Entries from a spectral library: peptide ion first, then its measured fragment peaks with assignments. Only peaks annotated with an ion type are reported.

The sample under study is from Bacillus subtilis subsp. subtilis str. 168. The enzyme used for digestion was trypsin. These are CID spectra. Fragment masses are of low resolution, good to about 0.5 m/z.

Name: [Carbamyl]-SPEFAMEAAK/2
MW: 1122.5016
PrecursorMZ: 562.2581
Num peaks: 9
418.28 2 y4
497.24 100 y9 2+
531.23 2 y5-H2O
549.32 6 y5
553.08 9 precursor-H2O 2+
620.33 7 y6
767.43 5 y7
977.37 4 b9
993.55 3 y9
Confidence in the match: 0.85

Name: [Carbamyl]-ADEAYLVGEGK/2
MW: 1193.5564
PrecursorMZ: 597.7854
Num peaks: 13
204.11 14 y2
315.24 11 y3-H2O
333.17 17 y3
390.24 49 y4
430.15 34 b4
489.30 26 y5
540.89 12 y10 2+
588.57 100 precursor-H2O 2+
765.46 57 y7
805.31 82 b7
836.48 14 y8
862.43 19 b8
991.52 13 b9
Confidence in the match: 0.85

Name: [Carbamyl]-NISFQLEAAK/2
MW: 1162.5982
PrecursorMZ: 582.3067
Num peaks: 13
271.08 19 b2
289.23 8 y3
358.16 22 b3
418.23 22 y4
531.37 15 y5
573.18 62 precursor-H2O 2+
659.35 36 y6
746.47 21 b6
806.48 50 y7
875.39 18 b7
893.47 100 y8
1006.60 30 y9
1017.51 24 b9
Confidence in the match: 0.85

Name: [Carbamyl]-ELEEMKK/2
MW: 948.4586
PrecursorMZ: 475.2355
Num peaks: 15
173.05 16 b1
275.23 6 y2
286.13 10 b2
389.34 41 y6 2+ or y3-NH3
406.28 12 y3
466.04 100 precursor-H2O 2+
535.31 18 y4
536.39 6 y4 M+1
544.30 11 b4
646.36 11 y5-H2O
664.33 42 y5
665.46 7 y5 M+1
759.50 6 y6-H2O
777.52 43 y6
778.48 17 y6 M+1
Confidence in the match: 0.90